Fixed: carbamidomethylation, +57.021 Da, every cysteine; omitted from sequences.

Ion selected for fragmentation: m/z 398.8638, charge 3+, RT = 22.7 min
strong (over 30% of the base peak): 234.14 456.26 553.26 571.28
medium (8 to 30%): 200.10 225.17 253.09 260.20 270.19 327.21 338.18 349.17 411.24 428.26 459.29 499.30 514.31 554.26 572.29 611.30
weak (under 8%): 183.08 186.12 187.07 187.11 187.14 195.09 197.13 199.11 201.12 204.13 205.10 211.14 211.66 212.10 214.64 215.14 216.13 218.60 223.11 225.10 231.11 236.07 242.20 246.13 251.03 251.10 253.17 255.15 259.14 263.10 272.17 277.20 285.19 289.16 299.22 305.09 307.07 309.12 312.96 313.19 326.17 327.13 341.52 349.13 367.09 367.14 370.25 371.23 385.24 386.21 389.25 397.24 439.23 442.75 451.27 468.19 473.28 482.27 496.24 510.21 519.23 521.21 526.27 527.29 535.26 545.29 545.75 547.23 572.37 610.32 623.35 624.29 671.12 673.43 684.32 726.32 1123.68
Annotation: internal GE 187.07 | internal GF 205.10 | y2-18 216.13 | y2 234.14 | a2 242.20 | b2-17 253.17 | internal FD 263.10 | b2 270.19 | a3 299.22 | b3 327.21 | y3 349.17 | a4 428.26 | b4-17 439.23 | b4 456.26 | y4 496.24 | y5 553.26 | b5-17 554.26 | b5 571.28 | y6 624.29
What it could be:
  RLGEDAGFDSK | 0.99
PTMs: none
Bonds covered: 8 of 10
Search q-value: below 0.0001
Taxon: Leishmania mexicana
Neutral mass: 1193.570 Da

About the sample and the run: Sample from Leishmania mexicana MHOM/GT/2001/U1103. Sample details: strain: MHOM/GT/2001/U1103 Cas9 T7; material: flagellar skeletons (axonemes) of promastigotes; genotype: parental (Cas9 T7); extract: detergent- and salt-insoluble flagellar skeleton fraction. The protease here was trypsin. The instrument in this experiment was Q Exactive; ions were fragmented by HCD.